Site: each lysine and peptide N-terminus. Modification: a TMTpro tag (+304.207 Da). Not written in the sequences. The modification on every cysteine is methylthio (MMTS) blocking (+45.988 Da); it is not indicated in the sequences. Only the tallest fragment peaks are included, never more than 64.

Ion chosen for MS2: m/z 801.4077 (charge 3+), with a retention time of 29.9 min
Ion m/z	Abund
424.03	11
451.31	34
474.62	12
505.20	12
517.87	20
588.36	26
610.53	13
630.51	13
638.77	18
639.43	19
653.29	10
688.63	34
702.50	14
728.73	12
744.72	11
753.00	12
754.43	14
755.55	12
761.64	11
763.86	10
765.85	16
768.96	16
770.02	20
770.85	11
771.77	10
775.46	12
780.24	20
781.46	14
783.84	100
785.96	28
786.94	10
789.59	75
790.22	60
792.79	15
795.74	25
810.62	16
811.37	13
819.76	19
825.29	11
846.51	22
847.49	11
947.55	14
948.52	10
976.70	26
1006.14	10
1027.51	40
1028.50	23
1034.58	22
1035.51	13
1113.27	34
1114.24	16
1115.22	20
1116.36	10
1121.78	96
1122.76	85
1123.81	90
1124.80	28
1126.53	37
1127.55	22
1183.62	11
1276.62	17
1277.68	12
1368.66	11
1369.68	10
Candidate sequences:
#1 SSSSTGSEVGGQSTGSNHK - 0.99
Modifications: only the fixed ones; Mass error: +1.9 ppm; Intensity explained: 43%; Protein: Trinucleotide repeat-containing gene 6B protein (TNRC6B, Q9UPQ9); Residues: 561-579; Organism: Homo sapiens; Measured neutral mass: 2401.201 Da
Fragment annotation: 451.31 is y1 | 517.87 is y7++ | 588.36 is y2 | 610.53 is y9++ | 638.77 is y10++ | 653.29 is b4 | 688.63 is y11++ | 702.50 is y3 | 753.00 is y12++ | 754.43 is b5 | 770.02 is b14-H2O++ | 789.59 is y4 | 795.74 is precursor-H2O+++ | 811.37 is b6 | 846.51 is y5 | 847.49 is y5 isotope | 947.55 is y6 | 948.52 is y6 isotope | 976.70 is b18++ | 1006.14 is y18++ | 1027.51 is b8 | 1028.50 is b8 isotope | 1034.58 is y7 | 1035.51 is y7 isotope | 1126.53 is b9 | 1127.55 is b9 isotope | 1183.62 is b10 | 1276.62 is y10 | 1277.68 is y10 isotope | 1368.66 is b12 | 1369.68 is b12 isotope

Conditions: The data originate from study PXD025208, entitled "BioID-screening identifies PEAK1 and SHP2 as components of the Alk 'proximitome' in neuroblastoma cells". The sample was sourced from Homo sapiens. The study used BioID proximity labelling to identify proteins near the receptor tyrosine kinase ALK in neuroblastoma cells. Cells expressing inducible ALK-BirA* fusions were stimulated with ALKAL ligands with or without the ALK inhibitor lorlatinib. Biotinylated proteins were pulled down and quantified by TMT multiplexing. Recorded for this sample: strain: neuroblastoma cell line expressing inducible ALK-BirA*; material: cells; extract: streptavidin pull-down of biotinylated proteins. Digestion was done with trypsin. Instrument = Orbitrap Fusion Lumos; fragmentation = CID. Low-resolution MS/MS; allow 0.5 m/z on fragment masses.